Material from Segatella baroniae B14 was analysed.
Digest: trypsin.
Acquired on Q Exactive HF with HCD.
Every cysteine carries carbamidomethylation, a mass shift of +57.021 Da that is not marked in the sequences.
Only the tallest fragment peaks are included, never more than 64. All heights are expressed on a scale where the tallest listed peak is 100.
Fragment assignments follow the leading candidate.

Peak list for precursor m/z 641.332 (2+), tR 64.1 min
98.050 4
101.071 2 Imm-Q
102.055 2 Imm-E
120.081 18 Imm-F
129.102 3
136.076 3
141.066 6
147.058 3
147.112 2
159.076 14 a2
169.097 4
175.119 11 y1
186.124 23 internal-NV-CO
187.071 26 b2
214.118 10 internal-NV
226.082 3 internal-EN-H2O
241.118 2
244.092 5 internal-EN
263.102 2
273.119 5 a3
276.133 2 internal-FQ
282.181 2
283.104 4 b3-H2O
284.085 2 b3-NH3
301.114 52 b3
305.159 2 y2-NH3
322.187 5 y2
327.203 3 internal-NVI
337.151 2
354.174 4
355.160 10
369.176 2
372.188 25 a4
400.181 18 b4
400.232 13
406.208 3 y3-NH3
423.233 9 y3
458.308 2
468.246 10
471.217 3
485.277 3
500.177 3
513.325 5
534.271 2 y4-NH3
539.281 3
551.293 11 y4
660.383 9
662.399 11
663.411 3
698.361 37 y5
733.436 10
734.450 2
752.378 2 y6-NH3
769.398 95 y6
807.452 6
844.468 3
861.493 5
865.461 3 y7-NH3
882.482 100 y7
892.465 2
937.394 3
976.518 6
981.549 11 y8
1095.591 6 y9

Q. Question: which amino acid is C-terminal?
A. Arginine (R)

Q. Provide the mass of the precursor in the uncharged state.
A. 1280.649 Da. Working: subtract the proton mass 1.00728 from the m/z, then multiply by 2.

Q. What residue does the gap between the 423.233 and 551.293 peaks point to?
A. Measured gap 128.060 versus residue mass 128.059: a match to glutamine (Q).

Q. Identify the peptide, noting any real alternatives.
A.
1. GENVIAFQTFR | 0.99

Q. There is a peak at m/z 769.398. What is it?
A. mz=769.398; ion=y6; description=the last 6 residues (AFQTFR), charge 1+

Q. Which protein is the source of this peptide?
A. Beta-galactosidase (PBR_1723, D8DW02), residues 209 to 219.

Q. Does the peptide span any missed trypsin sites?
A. No missed cleavages.